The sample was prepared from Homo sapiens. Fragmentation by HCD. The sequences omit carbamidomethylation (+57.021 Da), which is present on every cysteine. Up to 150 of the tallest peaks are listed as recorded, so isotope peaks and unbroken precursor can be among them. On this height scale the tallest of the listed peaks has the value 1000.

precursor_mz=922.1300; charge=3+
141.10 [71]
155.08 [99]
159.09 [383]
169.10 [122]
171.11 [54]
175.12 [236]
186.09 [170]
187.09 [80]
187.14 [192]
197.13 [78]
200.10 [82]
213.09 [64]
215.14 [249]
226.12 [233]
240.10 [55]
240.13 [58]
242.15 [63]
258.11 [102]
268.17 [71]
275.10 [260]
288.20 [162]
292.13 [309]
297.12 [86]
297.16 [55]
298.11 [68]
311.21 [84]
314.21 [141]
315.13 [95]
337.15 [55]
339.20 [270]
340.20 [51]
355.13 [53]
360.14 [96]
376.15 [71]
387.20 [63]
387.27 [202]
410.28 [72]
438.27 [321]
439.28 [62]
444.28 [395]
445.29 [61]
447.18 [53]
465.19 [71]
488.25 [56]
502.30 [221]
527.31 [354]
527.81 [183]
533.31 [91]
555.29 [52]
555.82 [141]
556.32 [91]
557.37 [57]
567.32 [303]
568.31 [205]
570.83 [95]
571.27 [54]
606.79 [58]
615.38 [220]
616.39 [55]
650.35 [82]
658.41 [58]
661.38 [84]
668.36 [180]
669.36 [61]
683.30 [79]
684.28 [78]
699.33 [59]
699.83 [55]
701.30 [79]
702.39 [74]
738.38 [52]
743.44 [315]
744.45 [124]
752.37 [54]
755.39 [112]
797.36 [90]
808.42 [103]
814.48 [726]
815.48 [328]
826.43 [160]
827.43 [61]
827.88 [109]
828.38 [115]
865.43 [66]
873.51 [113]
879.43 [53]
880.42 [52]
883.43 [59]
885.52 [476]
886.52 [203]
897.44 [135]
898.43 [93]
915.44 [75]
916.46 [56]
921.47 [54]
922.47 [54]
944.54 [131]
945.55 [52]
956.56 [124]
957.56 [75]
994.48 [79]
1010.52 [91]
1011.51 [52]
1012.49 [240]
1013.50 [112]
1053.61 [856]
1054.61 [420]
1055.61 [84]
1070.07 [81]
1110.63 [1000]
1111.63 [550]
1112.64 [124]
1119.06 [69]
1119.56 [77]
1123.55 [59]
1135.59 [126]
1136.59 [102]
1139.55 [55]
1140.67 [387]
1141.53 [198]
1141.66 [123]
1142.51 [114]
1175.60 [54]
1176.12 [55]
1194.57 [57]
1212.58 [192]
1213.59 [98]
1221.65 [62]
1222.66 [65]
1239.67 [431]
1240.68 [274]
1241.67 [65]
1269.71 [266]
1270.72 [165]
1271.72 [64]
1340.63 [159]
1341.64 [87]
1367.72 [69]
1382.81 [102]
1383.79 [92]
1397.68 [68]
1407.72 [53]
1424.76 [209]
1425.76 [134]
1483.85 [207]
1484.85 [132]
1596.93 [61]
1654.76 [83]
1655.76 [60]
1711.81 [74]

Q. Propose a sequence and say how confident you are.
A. PGALVETSAGEEAQGQEGPAAAQLDVLR
Conf.: 99%
Alternative assignments: none close

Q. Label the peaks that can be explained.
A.
- PA-CO internal, 141.10
- b2, 155.08
- PA internal, 169.10
- y1, 175.12
- QG internal, 186.09
- AQ internal, 200.10
- b3, 226.12
- QE-H2O internal, 240.10
- PAA internal, 240.13
- QL internal, 242.15
- QE internal, 258.11
- y2, 288.20
- GQE-H2O internal, 297.12
- GPAA internal, 297.16
- a4, 311.21
- GQE internal, 315.13
- b4, 339.20
- b4 iso1, 340.20
- y3, 387.27
- a5, 410.28
- b5, 438.27
- b5 iso1, 439.28
- y4, 502.30
- y10 2+, 527.31
- y10 2+ iso1, 527.81
- y11 2+, 555.82
- y11 2+ iso1, 556.32
- b6, 567.32
- y5, 615.38
- y5 iso1, 616.39
- b7-H2O, 650.35
- b7, 668.36
- b7 iso1, 669.36
- y6, 743.44
- y6 iso1, 744.45
- b8, 755.39
- b9-H2O, 808.42
- y7, 814.48
- y7 iso1, 815.48
- b9, 826.43
- b9 iso1, 827.43
- b10-H2O, 865.43
- y8, 885.52
- y8 iso1, 886.52
- parent-NH3 3+, 916.46
- y9, 956.56
- y9 iso1, 957.56
- b11-H2O, 994.48
- b11, 1012.49
- b11 iso1, 1013.50
- y10, 1053.61
- y10 iso1, 1054.61
- y10 iso2, 1055.61
- y11, 1110.63
- y11 iso1, 1111.63
- y11 iso2, 1112.64
- b12, 1141.53
- b13-H2O, 1194.57
- b13, 1212.58
- b13 iso1, 1213.59
- y12-H2O, 1221.65
- y12-NH3, 1222.66
- y12, 1239.67
- y12 iso1, 1240.68
- y12 iso2, 1241.67
- b14, 1340.63
- b14 iso1, 1341.64
- y13, 1367.72
- y14-NH3, 1407.72
- y14, 1424.76
- y14 iso1, 1425.76
- b17, 1654.76
- b17 iso1, 1655.76

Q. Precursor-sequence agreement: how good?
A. The calculated m/z equals 922.1298; accordingly, the error equals +0.2 ppm.

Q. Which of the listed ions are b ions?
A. b2, b3, b4, b5, b6, b7, b8, b9, b11, b12, b13, b14 and b17.

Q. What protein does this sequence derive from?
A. Guanine nucleotide exchange factor for Rab-3A (RAB3IL1, Q8TBN0), residues 36 to 63.

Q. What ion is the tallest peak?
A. m/z 1110.63 is y11: the last 11 residues (GPAAAQLDVLR), charge 1+.